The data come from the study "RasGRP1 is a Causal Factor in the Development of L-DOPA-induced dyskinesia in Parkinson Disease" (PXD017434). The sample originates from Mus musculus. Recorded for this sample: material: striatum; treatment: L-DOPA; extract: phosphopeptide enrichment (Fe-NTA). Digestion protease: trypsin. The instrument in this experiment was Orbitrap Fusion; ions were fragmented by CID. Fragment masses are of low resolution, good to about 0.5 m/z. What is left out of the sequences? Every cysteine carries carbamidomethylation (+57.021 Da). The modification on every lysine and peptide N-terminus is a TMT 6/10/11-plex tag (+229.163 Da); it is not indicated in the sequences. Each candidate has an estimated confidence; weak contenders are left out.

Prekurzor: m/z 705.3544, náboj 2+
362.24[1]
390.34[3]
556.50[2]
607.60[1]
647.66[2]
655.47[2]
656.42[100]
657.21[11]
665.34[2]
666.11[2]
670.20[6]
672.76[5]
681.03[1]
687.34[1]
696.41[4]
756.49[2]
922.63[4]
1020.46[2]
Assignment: CPS[Phospho]VSHGK
Probability: 90%
Modified residues: phosphorylation on S3; Chemical formula: C51[13C]8H99N14[15N]2O19PS; Calculated mass: 1408.6940 Da; Precursor error: +0.2 ppm; Explained intensity: 77%; Source protein: Regulator of G-protein signaling 9 (Rgs9, O54828); Residues: 598-605; Residues whose order the peaks leave open: P2-K8
Assigned peaks: 362.24 is a(1), 390.34 is b(1), 556.50 is b(3)-H3PO4, 655.47 is b(4)-H3PO4, 656.42 is precursor-H3PO4(2+), 696.41 is precursor-H2O(2+), 922.63 is y(7)-H3PO4